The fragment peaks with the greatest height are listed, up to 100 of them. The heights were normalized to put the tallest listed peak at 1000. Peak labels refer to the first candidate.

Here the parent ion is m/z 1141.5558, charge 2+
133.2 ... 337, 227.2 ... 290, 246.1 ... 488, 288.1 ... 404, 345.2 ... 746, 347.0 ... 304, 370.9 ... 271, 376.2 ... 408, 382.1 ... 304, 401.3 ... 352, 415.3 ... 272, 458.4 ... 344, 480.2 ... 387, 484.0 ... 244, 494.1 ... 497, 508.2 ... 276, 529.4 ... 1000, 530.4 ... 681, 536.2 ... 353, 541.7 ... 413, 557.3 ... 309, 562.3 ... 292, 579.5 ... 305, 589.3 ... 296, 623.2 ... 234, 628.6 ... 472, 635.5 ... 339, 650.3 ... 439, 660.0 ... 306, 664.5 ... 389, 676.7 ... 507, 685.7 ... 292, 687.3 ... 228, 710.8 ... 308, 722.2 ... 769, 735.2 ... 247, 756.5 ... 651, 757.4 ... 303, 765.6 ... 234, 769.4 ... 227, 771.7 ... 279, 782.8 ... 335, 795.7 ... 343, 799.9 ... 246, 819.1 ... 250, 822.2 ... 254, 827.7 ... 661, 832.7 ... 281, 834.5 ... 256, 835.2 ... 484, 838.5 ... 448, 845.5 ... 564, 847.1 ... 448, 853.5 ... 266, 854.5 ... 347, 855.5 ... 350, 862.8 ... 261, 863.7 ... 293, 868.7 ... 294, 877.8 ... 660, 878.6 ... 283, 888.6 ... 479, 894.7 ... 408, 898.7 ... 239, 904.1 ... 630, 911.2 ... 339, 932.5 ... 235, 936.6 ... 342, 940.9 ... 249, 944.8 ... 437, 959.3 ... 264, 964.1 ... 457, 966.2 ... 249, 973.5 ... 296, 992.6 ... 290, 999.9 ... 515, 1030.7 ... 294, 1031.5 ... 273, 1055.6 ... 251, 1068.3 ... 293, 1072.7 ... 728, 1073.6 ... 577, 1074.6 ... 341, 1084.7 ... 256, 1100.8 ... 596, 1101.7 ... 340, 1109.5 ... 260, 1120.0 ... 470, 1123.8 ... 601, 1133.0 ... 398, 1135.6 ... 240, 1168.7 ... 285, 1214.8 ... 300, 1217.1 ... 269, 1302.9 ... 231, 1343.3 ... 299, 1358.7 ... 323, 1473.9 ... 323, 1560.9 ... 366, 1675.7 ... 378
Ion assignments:
  246.1 y2
  345.2 y3
  458.4 y4
  529.4 y5
  628.6 y6
  685.7 y7
  756.5 y8
  827.7 y9
  898.7 y10
  999.9 y11
  1100.8 y12
  1214.8 y13
  1358.7 y15
  1473.9 y16
  1560.9 y17
  1675.7 y18
  838.5 y18 2+
  347.0 b3
  494.1 b4
  722.2 b6
  1068.3 b10
  589.3 b5-H2O
  757.4 y8 13C
  1101.7 y12 13C
Best hit: VSC[+57.0215]M[+15.9949]LDSN[+0.9840]GSNTTAAAGVALVVK [highly likely]
Modifications: carbamidomethylation on C3, oxidation on M4 and deamidation on N8
Calculated monoisotopic mass: 2281.0930 Da
Error: +1.8 ppm
Intensity explained: 29%

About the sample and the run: The sample derives from Methylorubrum extorquens PA1. Recorded for this sample: strain: PA1; material: bacterial cells. Digestion: trypsin. Instrument: Orbitrap Fusion, HCD. MS2 resolution: low (0.5 m/z tolerance).